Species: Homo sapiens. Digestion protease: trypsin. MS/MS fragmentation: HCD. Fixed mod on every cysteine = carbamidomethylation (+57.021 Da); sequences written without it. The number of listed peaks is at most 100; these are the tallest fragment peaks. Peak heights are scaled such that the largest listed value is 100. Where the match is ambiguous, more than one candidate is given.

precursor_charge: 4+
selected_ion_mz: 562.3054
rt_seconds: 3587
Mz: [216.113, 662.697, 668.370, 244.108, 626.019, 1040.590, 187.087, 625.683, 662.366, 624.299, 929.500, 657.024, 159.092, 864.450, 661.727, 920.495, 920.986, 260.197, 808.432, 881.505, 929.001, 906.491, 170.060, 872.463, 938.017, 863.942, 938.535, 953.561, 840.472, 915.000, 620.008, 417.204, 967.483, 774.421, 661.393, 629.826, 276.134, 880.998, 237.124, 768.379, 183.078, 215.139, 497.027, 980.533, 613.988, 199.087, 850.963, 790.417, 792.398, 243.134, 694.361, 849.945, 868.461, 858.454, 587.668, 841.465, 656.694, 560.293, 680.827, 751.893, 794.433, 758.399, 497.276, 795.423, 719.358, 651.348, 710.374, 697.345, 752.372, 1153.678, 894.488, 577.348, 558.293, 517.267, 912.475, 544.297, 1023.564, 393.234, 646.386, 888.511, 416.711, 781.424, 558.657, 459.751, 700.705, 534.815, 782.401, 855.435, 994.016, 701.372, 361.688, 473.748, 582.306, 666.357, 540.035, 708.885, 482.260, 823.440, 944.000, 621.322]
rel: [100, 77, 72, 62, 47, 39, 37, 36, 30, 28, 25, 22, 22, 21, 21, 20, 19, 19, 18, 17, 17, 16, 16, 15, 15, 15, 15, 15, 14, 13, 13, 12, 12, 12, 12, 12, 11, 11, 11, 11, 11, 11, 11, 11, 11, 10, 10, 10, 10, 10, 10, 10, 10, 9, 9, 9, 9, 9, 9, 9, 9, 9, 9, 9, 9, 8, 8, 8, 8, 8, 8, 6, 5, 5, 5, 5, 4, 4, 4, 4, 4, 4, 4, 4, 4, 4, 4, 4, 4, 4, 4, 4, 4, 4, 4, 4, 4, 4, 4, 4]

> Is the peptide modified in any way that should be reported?
None to report.

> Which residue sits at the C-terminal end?
K, lysine.

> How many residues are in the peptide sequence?
18 amino acid residues.

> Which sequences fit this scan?
GWQNSIRHNLSLNRYFIK [0.99]

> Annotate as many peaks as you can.
m/z 260.197: y2
m/z 840.472: y6
m/z 953.561: y7
m/z 1040.590: y8
m/z 1153.678: y9
m/z 577.348: y9++
m/z 558.657: y13+++
m/z 880.998: y14++
m/z 587.668: y14+++
m/z 938.017: y15++
m/z 625.683: y15+++
m/z 668.370: y16+++
m/z 244.108: b2
m/z 613.988: b15+++
m/z 994.016: b16++
m/z 700.705: b17+++
m/z 823.440: y6-NH3
m/z 1023.564: y8-NH3
m/z 929.001: y15-H2O++
m/z 929.500: y15-NH3++
m/z 751.893: b13-H2O++
m/z 752.372: b13-NH3++
m/z 216.113: a2
m/z 159.092: imm W
m/z 626.019: y15+++ 13C
m/z 881.505: y14++ 13C